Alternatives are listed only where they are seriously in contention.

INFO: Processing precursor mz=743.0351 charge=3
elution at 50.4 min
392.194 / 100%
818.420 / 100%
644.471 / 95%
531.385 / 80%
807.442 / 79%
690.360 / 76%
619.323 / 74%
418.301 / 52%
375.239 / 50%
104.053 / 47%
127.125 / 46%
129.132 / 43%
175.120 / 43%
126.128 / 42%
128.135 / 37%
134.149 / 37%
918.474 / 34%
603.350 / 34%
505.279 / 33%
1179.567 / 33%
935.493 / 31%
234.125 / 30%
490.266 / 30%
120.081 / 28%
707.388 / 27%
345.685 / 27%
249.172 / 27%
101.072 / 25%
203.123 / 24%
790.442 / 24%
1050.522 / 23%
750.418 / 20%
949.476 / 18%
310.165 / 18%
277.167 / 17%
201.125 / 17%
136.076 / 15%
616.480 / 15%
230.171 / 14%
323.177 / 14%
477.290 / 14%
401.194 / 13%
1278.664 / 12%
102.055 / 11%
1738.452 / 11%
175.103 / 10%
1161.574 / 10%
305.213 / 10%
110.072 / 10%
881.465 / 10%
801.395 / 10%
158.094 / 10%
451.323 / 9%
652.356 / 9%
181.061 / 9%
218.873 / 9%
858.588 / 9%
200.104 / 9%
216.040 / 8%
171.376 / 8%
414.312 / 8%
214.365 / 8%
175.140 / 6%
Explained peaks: 175.120 = y1 +R, 375.239 = y3 +SL, 490.266 = y4 +D, 603.350 = y5 +L, 750.418 = y6 +F, 807.442 = y7 +G, 935.493 = y8 +Q, 1050.522 = y9 +D, 1179.567 = y10 +E, 277.167 = b2 +[Delta:H(2)C(2)]-LH, 392.194 = b3 +D, 505.279 = b4 +I, 619.323 = b5 +N, 310.165 = b5++, 690.360 = b6 +A, 345.685 = b6++, 818.420 = b7 +Q, 158.094 = y1-NH3, 918.474 = y8-NH3, 801.395 = b7-NH3, 249.172 = a2, 200.104 = internal AQ, 201.125 = internal SL, 101.072 = imm(Q), 102.055 = imm(E), 104.053 = imm(M), 110.072 = imm(H), 120.081 = imm(F)
Best hit: [Delta:H(2)C(2)]-LHDINAQMVEDQGFLDSLR
Estimated probability: 0.90
Other candidates: none
Monoisotopic mass: 2226.0739 Da
Precursor error: +4.3 ppm
Share of listed intensity explained: 56%
Cleavages seen: 15 of 18
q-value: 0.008
Protein match: AP-2 complex subunit beta (Ap2b1, Q9DBG3)
Position in protein: 148-166
Taxon: Mus musculus
Residues the ladder does not order: L1-H2, M8-V9, S17-L18

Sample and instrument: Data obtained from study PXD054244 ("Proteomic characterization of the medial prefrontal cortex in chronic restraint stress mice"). The sample originates from Mus musculus. Sample details: material: medial prefrontal cortex. The enzyme used for digestion was trypsin. Acquisition was done on Orbitrap Fusion Lumos.